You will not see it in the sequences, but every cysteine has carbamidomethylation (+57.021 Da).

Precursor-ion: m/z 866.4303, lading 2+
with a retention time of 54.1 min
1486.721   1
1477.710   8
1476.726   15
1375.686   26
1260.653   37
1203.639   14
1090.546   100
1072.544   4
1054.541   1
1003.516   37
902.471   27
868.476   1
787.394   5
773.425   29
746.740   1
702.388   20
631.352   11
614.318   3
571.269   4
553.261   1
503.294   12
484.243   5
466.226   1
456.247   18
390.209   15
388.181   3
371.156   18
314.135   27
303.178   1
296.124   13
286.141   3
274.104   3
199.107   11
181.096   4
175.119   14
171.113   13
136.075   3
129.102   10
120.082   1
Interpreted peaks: internal GL (171.113); y1 (175.119); internal PT-H2O (181.096); internal PT (199.107); internal TDG (274.104); internal SPT (286.141); internal PTD-H2O (296.124); y2 (303.178); internal PTD (314.135); internal PTDG (371.156); y3 (390.209); internal PTDGL (484.243); y4 (503.294); internal PTDGLS (571.269); y5-NH3 (614.318); y5 (631.352); y6 (702.388); y7 (773.425); y15++ (787.394); y8 (902.471); y9 (1003.516); y10-H2O (1072.544); y10 (1090.546); y11 (1203.639); y12 (1260.653); y13 (1375.686); y14 (1476.726)
Putative IDs:
  ASPTDGLSTEAAQLSQR - very high
PTMs: none | Molecular formula: C70H118N22O29 | Mass error: +1.5 ppm | Explained intensity: 90% | Bonds covered: 15 of 16 | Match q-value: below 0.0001 | Measured neutral mass: 1730.846 Da

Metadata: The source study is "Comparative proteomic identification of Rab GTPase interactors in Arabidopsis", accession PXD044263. Sample source (organism): Arabidopsis thaliana. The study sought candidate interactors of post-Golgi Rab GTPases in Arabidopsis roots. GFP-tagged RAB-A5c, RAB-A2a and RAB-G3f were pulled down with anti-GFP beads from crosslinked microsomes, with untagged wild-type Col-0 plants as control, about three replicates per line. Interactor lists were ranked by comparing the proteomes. Experimental condition: strain: Col-0; material: roots; treatment: naphthyl acetic acid; dose: 5 µM; time: 3 days after treatment (17 days growth); medium: 0.3x Murashige and Skoog, 1% sucrose, liquid; extract: anti-GFP co-immunoprecipitation of crosslinked microsomes. Protease: trypsin. Instrument | Q Exactive.